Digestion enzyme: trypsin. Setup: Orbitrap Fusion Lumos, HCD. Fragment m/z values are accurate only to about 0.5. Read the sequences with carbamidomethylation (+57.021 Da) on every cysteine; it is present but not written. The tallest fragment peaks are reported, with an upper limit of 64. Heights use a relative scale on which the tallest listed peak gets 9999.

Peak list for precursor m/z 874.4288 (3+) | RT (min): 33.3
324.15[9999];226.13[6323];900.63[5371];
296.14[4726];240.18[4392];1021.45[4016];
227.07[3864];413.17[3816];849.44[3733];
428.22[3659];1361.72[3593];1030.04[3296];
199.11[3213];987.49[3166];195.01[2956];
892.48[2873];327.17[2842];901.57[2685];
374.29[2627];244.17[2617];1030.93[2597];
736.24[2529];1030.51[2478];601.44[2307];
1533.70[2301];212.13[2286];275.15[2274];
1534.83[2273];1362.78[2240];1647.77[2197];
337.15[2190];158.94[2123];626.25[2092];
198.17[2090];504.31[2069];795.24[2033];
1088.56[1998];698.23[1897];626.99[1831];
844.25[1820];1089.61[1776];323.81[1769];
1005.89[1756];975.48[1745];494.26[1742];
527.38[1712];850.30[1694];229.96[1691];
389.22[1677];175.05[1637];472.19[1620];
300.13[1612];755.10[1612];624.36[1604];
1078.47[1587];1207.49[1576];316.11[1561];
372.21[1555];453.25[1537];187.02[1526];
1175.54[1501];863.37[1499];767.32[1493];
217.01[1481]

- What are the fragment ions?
  - y8, 900.63
- b2, 240.18
- y13, 1361.72
- y19^2, 1030.04
- y9, 987.49
- y8 iso1, 901.57
- y3, 374.29
- y5, 601.44
- b14 or y15, 1533.70
- a2, 212.13
- y2, 275.15
- y13 iso1, 1362.78
- b3, 337.15
- immonium W, 158.94
- y10 or b9, 1088.56
- b8, 975.48
- y9^2, 494.26
- y11, 1175.54
- b14^2 or y15^2, 767.32

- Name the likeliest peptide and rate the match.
    (pyro)-QQPPEPEWIGDGESTSPSDKVVKK (confident)

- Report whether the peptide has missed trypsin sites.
  missed=2; after K20 and K23.

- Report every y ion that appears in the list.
  y2, y3, y5, y8, y9, y11, y13 and y19.